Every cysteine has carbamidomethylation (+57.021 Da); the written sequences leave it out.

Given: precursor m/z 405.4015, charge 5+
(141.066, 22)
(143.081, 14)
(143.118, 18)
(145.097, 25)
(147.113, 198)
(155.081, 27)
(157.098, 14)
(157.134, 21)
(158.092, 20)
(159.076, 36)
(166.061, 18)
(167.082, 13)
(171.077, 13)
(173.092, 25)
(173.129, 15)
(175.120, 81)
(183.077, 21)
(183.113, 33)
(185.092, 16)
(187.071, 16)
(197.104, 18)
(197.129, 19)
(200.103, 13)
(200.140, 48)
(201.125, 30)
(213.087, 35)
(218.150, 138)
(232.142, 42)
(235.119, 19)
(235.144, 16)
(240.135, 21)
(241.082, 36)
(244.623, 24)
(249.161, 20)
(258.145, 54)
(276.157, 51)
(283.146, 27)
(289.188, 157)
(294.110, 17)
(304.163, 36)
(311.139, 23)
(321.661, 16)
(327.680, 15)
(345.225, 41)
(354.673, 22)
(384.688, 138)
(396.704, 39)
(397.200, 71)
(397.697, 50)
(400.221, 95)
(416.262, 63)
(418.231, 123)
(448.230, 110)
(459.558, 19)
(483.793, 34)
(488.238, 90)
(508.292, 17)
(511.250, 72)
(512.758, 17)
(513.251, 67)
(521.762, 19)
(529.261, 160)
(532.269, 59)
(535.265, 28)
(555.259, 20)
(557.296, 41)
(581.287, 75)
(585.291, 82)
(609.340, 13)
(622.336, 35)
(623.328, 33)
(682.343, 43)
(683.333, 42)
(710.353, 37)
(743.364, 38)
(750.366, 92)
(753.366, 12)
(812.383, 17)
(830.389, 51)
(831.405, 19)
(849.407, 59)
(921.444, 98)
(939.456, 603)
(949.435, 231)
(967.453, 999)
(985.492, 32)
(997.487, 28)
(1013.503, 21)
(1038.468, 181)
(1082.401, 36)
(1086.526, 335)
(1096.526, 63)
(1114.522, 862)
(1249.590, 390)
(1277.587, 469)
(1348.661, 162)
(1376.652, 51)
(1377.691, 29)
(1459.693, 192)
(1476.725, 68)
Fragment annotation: y1 +K = 147.113 | y2 +A = 218.150 | y3 +A = 289.188 | y3 2+ = 145.097 | y4 +E = 418.231 | b4 = 448.230 | b5 +H = 585.291 | b6 2+ +G = 321.661 | b7 +T = 743.364 | b8 +S = 830.389 | b9 +H = 967.453 | b10 +F = 1114.522 | b11 +Y = 1277.587 | b12 +V = 1376.652 | b12 3+ = 459.558 | y2-H2O = 200.140 | y2-NH3 = 201.125 | y4-H2O = 400.221 | y5-NH3 = 529.261 | y12-H2O 2+ = 682.343 | b8-H2O = 812.383 | b9-H2O = 949.435 | b13-H2O = 1459.693 | a5 = 557.296 | a9 = 939.456 | a10 = 1086.526 | a11 = 1249.590 | a12 = 1348.661 | internal GT-H2O = 141.066 | internal AA = 143.081 | internal GT = 159.076 | internal FY-CO = 283.146 | internal FY = 311.139
Proposed sequence: RYGAHGTSHFYVTQEAAK (confidence 0.99)
PTMs: none; Molecular formula: C90H131N27O27; Monoisotopic mass: 2021.9708 Da; Precursor mass error: +0.2 ppm; Matched intensity: 69%; Bonds covered: 13 of 17; Protein's organism: Enterobacter cloacae; Order taken from the database: R1-A4, T13-Q14

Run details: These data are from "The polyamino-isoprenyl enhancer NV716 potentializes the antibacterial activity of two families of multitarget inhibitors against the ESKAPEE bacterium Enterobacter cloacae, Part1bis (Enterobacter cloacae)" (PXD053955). Taxonomy: Enterobacter cloacae. Proteolytic enzyme: trypsin. Measurements were performed with Q Exactive Plus as the instrument. Multiply charged fragments may be listed at their singly charged m/z, since the data were charge-deconvoluted.